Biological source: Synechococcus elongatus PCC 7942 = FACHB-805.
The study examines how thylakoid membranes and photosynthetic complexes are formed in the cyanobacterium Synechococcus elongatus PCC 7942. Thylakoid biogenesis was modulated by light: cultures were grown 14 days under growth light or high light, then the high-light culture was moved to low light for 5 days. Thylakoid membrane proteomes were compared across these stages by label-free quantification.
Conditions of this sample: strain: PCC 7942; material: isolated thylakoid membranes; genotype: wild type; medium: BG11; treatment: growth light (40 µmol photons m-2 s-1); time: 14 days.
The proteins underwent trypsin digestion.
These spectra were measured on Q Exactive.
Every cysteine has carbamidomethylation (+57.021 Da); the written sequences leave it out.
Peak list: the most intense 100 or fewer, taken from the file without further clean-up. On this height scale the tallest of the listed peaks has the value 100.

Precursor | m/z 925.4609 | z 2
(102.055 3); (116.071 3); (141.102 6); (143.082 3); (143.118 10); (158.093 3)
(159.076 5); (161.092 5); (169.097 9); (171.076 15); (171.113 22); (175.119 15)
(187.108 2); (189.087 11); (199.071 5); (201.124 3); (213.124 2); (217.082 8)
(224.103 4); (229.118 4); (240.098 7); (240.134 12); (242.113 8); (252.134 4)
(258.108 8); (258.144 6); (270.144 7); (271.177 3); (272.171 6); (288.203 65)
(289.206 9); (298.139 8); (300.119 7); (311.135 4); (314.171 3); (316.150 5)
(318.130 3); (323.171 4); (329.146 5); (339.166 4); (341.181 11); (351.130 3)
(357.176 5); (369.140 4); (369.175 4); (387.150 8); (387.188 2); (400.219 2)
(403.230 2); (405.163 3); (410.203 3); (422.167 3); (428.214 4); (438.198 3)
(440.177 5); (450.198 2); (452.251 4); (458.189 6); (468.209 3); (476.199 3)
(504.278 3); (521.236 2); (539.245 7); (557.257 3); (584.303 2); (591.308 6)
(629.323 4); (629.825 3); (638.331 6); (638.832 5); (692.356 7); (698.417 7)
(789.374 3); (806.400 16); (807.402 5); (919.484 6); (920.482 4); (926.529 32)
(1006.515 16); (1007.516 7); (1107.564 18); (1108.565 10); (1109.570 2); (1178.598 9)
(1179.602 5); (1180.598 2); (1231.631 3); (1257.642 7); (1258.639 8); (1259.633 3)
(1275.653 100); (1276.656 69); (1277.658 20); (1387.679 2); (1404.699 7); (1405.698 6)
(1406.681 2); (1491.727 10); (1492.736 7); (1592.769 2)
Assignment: VASTSEPATSINTSTDLR
Reliability: 0.99
Mods: none
Formula: C75H128N22O32
Precursor error: +0.4 ppm
From protein: Photosystem II extrinsic protein O (psbO, P11472)
Observed mass: 1848.907 Da
Specificity: one end was not made by the enzyme
Order not shown by the fragments: V1-A2
Peak labels:
1275.653: y12
1276.656: y12 13C
288.203: y2
171.113: b2
1277.658: y12 13C2
1107.564: y10
1006.515: y9
806.400: y7
175.119: y1
171.076: ST-H2O internal
240.134: b3-H2O
189.087: ST internal
341.181: b4-H2O
143.118: a2
1491.727: y14
1108.565: y10 13C
289.206: y2 13C
1178.598: y11
169.097: PA internal
298.139: EPA internal
217.082: SE internal
1258.639: y12-H2O 13C
270.144: PAT internal
300.119: TSE-H2O internal
692.356: y6
1007.516: y9 13C
1492.736: y14 13C
1404.699: y13
1257.642: y12-H2O
638.331: y12++
919.484: y8
141.102: PA-CO internal
1405.698: y13 13C
258.144: b3
591.308: y5
638.832: y12++ 13C
199.071: SE-H2O internal
161.092: ST-CO internal
1179.602: y11 13C
807.402: y7 13C
159.076: AS internal
357.176: PATS internal
629.323: y12-H2O++
252.134: PAT-H2O internal
229.118: DL internal
428.214: b5-H2O
920.482: y8 13C
629.825: y12-H2O++ 13C
201.124: SI internal
102.055: immonium E
557.257: b6-H2O
789.374: y7-NH3
271.177: y2-NH3
405.163: STSE internal
1259.633: y12-H2O 13C2
158.093: y1-NH3
318.130: TSE internal
504.278: y4
1387.679: y13-NH3
403.230: y3
1180.598: y11 13C2
1109.570: y10 13C2
1592.769: y15
584.303: PATSIN internal